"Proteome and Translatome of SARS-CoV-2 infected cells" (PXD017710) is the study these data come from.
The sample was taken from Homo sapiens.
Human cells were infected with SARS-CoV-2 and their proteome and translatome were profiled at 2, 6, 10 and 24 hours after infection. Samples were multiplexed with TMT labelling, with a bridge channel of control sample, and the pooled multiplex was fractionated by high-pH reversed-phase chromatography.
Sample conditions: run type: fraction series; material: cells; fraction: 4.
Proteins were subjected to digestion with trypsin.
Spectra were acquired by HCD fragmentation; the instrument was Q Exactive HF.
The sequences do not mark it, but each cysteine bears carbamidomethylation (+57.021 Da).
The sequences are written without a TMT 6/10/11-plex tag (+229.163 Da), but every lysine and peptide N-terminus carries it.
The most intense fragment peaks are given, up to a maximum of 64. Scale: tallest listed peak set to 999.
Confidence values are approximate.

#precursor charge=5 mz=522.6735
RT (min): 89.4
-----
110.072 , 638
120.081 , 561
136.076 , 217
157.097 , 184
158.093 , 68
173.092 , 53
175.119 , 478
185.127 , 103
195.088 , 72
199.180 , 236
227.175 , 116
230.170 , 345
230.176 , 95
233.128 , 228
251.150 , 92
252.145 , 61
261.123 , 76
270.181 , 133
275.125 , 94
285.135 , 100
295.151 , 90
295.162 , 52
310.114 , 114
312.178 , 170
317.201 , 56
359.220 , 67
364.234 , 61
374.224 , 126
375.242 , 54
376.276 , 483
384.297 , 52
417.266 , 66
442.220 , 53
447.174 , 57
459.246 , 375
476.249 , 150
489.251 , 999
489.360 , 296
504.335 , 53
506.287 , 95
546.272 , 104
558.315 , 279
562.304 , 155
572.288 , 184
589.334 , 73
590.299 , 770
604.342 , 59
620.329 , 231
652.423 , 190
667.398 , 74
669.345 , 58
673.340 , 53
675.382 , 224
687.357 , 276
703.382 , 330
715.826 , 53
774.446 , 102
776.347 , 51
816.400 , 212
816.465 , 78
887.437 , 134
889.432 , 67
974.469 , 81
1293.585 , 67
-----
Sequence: SGDTLLLLHHGDFSAEEVFHR (confident, 99%)
Chemical formula: C114[13C]4H178N31[15N]O35
Calculated mass: 2608.3237 Da
Precursor error: +2.8 ppm
Intensity explained: 67%
Backbone bonds with an ion: 16 of 20
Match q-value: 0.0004
Order taken from the database: L7-H9, G11-F13
Explained peaks: 489.25 [b3], 590.30 [b4], 110.07 [imm H], 120.08 [imm F], 175.12 [y1], 459.25 [y3], 230.17 [cleaved tag], 703.38 [b5], 558.32 [y4], 687.36 [y5], 199.18 [internal-LL-CO], 816.40 [y6], 572.29 [b4-H2O], 312.18 [y2], 562.30 [a4], 887.44 [y7], 374.22 [b2], 227.18 [internal-LL], 310.11 [internal-HGD], 285.14 [internal-FH], 275.13 [internal-HH], 251.15 [internal-LH], 295.15 [y2-NH3], 974.47 [y8], 816.47 [b6], 195.09 [internal-HG], 158.09 [y1-NH3], 1293.59 [y11], 364.23 [internal-LLH], 669.35 [y5-H2O], 447.17 [internal-HHGD], 317.20 [b1], 715.83 [y12++], 442.22 [y3-NH3]